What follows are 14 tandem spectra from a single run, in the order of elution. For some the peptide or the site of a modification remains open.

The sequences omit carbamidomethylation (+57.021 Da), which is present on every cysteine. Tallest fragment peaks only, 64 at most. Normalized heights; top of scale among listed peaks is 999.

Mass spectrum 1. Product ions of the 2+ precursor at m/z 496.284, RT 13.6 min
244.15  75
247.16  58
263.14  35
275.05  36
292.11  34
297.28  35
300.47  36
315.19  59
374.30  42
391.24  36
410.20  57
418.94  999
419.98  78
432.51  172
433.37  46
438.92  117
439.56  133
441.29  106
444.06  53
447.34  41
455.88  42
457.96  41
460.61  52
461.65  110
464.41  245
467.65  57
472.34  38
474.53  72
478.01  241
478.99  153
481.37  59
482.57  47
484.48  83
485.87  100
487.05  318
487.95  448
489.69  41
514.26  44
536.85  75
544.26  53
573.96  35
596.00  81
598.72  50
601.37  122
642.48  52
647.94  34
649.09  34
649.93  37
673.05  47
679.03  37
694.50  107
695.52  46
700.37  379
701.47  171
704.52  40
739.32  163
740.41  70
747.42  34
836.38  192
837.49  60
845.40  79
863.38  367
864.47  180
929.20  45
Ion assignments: 315.19 (y3), 544.26 (y6), 601.37 (y7), 700.37 (y8), 863.38 (y9), 432.51 (y9^2), 292.11 (b2), 391.24 (b3), 275.05 (b2-NH3), 374.30 (b3-NH3), 701.47 (y8 isotope), 864.47 (y9 isotope)
Candidates, best first:
1. KYVGGTAPAK, highly likely, 95%
Molecular formula: C45H74N12O13
Bond coverage: 5 of 9
Neutral mass: 990.553 Da
Stretches of unproven order: G5-A7, P8-K10

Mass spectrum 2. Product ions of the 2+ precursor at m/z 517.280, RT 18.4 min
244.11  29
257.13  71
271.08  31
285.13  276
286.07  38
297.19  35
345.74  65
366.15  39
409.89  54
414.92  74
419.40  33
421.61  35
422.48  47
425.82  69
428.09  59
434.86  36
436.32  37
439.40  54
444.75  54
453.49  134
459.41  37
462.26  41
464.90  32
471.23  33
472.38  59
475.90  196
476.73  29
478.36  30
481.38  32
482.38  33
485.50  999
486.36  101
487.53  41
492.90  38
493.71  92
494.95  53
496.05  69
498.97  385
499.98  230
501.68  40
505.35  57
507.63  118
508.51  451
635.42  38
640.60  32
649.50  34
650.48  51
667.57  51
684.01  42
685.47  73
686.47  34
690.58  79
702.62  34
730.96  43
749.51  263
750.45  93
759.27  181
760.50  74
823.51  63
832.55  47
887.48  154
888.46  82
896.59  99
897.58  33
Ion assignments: 650.48 (y5), 749.51 (y6), 896.59 (y7), 285.13 (b2), 498.97 (b4), 759.27 (b6), 887.48 (b7), 508.51 (parent-H2O^2), 750.45 (y6 isotope), 888.46 (b7 isotope), 897.58 (y7 isotope)
Candidates, best first:
1. HFVDM[Oxidation]LKK, highly likely, 90%
Molecular formula: C47H76N12O12S
Bond coverage: 6 of 7
Neutral mass: 1032.545 Da
Stretches of unproven order: M5-L6

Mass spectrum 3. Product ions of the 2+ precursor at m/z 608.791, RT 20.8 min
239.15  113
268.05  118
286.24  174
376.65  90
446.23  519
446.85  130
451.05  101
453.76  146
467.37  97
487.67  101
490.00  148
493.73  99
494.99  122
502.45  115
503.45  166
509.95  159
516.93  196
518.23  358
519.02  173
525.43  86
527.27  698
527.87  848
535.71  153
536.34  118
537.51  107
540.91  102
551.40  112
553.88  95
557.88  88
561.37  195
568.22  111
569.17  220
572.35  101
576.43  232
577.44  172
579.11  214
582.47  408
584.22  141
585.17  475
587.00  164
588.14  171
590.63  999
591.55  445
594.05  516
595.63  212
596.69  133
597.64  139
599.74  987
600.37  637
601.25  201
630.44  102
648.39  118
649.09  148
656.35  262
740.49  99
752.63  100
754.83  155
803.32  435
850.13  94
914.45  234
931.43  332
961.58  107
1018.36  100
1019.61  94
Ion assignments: none
Candidates, best first: none found
Neutral mass: 1215.567 Da

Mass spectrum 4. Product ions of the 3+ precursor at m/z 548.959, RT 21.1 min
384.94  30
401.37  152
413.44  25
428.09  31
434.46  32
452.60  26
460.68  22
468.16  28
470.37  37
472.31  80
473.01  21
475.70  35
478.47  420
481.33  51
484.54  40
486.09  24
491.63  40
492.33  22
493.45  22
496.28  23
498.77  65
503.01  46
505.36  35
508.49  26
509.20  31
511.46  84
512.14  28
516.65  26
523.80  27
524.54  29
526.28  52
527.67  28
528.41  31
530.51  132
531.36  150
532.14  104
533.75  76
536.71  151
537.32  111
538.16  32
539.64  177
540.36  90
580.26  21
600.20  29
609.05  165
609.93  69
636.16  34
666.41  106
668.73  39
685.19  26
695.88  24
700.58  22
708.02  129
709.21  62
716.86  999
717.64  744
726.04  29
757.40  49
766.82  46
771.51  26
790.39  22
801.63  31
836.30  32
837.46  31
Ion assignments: 609.05 (y10^2), 666.41 (y11^2), 716.86 (y12^2), 478.47 (y12^3), 511.46 (y13^3), 708.02 (y12-H2O^2), 401.37 (y6^2 or a4)
Candidates, best first:
1. LVTDDGKDIEEVRR, about even, 55%
Neutral mass: 1643.855 Da

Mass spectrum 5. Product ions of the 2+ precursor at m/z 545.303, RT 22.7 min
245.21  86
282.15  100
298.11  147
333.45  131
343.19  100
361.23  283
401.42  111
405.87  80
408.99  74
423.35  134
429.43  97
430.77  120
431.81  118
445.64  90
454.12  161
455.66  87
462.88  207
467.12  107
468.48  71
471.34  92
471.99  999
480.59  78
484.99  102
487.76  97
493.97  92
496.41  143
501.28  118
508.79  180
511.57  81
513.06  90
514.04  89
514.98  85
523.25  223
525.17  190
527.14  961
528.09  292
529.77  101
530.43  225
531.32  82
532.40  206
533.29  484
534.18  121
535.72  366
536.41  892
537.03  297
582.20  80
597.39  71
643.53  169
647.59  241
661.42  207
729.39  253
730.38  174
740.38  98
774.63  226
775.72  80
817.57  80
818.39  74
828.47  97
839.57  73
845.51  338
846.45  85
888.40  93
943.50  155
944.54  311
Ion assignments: 361.23 (y3), 533.29 (y5), 661.42 (y6), 845.51 (y8), 423.35 (y8^2), 471.99 (y9^2), 245.21 (b2), 729.39 (b7), 828.47 (b8), 943.50 (b9), 343.19 (y3-H2O), 298.11 (b3-H2O), 597.39 (b6-NH3), 536.41 (parent-H2O^2), 534.18 (y5 isotope), 846.45 (y8 isotope)
Candidates, best first:
1. FPALKGDVDK, almost certain, 98%
Molecular formula: C50H80N12O15
Bond coverage: 7 of 9
Neutral mass: 1088.591 Da
Stretches of unproven order: A3-L4, G6-D7

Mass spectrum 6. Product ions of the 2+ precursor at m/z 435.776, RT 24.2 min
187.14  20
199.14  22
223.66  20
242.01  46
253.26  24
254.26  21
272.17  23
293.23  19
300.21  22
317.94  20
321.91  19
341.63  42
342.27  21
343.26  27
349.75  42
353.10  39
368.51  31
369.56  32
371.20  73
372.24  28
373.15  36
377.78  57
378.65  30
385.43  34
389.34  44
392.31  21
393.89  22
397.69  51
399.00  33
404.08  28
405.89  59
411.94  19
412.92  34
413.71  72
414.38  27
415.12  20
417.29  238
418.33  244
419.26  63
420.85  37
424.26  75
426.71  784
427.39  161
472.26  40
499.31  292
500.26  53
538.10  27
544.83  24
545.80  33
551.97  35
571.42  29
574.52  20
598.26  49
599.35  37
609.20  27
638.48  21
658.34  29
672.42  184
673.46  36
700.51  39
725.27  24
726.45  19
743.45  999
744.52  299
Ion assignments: none
Candidates, best first: no confident match
Neutral mass: 869.537 Da

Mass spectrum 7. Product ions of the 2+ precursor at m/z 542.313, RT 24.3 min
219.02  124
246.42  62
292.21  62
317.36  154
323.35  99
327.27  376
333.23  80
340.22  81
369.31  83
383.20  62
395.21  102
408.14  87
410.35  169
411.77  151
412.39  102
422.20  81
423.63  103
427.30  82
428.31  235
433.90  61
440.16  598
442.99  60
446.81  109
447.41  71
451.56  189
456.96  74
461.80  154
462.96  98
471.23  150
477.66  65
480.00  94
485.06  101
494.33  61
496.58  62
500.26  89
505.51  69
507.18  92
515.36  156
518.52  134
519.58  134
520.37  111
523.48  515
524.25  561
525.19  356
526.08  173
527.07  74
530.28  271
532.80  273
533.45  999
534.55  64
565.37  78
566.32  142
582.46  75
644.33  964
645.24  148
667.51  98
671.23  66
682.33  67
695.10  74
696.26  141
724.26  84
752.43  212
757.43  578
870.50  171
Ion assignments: 644.33 (y6), 757.43 (y7), 870.50 (y8), 471.23 (y9^2), 327.27 (b4), 440.16 (b5), 422.20 (b5-H2O), 533.45 (parent-H2O^2), 645.24 (y6 isotope)
Candidates, best first:
1. AAALLTPEAAR, highly likely, 95%
Molecular formula: C47H82N14O15
Bond coverage: 4 of 10
Neutral mass: 1082.611 Da
Stretches of unproven order: T6-R11

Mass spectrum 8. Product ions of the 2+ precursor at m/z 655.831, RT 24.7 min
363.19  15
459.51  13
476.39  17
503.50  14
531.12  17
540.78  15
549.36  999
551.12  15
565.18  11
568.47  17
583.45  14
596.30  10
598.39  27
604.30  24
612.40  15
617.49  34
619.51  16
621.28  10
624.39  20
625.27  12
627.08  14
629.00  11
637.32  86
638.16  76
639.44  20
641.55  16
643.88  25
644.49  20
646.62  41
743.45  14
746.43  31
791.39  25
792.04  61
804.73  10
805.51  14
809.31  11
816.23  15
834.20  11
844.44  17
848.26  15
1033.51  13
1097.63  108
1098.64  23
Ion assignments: 1097.63 (y10), 549.36 (y10^2), 1098.64 (y10 isotope)
Candidates, best first:
1. NVPGVTGYQGYR, about even, 45%
Neutral mass: 1309.647 Da

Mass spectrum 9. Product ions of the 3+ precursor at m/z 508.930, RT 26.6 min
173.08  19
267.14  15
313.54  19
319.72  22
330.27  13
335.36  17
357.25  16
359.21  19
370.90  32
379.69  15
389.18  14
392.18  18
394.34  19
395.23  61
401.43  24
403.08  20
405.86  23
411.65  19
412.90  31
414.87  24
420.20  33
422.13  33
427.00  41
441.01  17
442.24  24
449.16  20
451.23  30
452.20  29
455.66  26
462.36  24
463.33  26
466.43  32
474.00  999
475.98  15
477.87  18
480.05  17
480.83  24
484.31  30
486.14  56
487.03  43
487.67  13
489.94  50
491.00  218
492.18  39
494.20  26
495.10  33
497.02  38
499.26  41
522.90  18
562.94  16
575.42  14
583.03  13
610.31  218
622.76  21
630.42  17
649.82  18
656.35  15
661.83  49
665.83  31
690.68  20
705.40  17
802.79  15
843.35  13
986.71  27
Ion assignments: none
Candidates, best first: none found
Neutral mass: 1523.768 Da

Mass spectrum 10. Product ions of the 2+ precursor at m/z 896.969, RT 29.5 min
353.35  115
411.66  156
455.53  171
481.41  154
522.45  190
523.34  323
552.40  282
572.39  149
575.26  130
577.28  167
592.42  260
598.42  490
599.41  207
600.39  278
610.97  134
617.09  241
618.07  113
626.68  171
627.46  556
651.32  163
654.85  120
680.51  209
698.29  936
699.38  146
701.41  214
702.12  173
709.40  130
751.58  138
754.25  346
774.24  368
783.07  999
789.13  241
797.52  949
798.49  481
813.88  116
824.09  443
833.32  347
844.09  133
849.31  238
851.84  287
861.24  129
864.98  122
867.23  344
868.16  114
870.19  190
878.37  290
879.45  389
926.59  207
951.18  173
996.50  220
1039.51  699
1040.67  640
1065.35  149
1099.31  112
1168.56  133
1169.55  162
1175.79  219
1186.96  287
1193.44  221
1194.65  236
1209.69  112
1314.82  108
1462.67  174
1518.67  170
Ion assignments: 627.46 (y5), 698.29 (y6), 797.52 (y7), 926.59 (y8), 1039.51 (y9), 1314.82 (y11), 701.41 (y12^2), 783.07 (y13^2), 754.25 (b6), 867.23 (b7), 996.50 (b8), 1518.67 (b13), 824.09 (b14^2), 1168.56 (y10-H2O), 1169.55 (y10-NH3), 849.31 (b7-H2O), 699.38 (y6 isotope), 798.49 (y7 isotope), 868.16 (b7 isotope)
Candidates, best first:
1. VEYSQFLEVASQHKK, almost certain, 99%
Molecular formula: C81H125N21O25
Bond coverage: 10 of 14
Neutral mass: 1791.923 Da
Stretches of unproven order: V1-E2, Q5-F6, S11-H13

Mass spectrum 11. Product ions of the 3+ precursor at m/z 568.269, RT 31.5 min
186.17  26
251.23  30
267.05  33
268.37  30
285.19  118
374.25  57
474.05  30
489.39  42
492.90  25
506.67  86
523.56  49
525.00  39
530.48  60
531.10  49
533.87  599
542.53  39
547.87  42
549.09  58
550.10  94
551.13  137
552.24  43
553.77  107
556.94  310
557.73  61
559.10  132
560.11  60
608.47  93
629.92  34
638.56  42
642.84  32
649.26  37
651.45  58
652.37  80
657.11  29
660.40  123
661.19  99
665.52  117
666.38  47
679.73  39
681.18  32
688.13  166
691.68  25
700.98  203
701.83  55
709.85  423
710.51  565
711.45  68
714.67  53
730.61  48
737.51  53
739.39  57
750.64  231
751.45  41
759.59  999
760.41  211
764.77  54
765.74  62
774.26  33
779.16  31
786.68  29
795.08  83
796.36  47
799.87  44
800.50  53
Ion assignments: none
Candidates, best first: none found
Neutral mass: 1701.785 Da

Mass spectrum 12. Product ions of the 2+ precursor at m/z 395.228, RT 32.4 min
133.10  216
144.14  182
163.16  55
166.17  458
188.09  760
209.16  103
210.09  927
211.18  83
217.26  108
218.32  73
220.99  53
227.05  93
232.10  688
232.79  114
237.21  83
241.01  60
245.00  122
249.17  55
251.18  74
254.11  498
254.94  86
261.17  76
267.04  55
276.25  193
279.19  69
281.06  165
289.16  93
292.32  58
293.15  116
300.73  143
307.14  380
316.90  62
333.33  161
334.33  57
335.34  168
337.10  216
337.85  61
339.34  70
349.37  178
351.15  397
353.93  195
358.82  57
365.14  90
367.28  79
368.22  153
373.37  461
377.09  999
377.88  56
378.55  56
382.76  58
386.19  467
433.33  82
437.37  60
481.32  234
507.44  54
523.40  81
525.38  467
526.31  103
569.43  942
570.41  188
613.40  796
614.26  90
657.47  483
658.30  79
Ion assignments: none
Candidates, best first: unassigned
Neutral mass: 788.441 Da

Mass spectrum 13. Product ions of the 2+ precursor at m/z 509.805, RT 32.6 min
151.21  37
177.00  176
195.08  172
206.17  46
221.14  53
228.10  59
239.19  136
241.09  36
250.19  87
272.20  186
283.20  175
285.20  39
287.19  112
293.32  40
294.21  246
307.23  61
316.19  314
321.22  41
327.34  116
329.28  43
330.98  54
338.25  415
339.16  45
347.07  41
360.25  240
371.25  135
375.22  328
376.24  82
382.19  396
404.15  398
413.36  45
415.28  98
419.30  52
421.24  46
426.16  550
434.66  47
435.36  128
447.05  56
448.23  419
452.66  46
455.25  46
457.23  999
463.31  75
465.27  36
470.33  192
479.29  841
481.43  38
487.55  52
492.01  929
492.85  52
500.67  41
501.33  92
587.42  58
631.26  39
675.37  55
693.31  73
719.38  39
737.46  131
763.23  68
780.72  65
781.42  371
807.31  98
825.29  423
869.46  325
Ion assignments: none
Candidates, best first: none found
Neutral mass: 1017.595 Da

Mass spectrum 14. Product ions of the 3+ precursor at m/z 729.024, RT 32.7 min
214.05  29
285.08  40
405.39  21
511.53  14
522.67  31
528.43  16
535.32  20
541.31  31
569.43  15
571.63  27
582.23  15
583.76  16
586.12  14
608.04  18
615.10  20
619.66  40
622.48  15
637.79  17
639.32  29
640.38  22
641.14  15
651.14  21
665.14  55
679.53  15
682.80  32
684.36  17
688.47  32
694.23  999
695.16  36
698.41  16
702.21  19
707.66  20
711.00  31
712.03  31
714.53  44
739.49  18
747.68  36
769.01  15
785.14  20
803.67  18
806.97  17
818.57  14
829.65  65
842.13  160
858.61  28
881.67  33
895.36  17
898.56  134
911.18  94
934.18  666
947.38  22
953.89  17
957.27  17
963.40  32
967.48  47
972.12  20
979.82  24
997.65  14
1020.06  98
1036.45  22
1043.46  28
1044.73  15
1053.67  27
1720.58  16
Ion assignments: none
Candidates, best first: unassigned
Neutral mass: 2184.050 Da

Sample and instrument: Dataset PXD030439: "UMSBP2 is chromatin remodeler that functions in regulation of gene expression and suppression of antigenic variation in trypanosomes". This sample is of Trypanosoma brucei origin. Sample details: material: cell lysate; treatment: affinity pull-down with TbUMSBP2 bait; extract: high-salt eluate, SDS-PAGE gel band, tryptic digest. Enzymatic digestion was performed using trypsin. Mass spectrometer LTQ Orbitrap, fragmentation CID. Expect fragment mass errors of up to 0.5 m/z.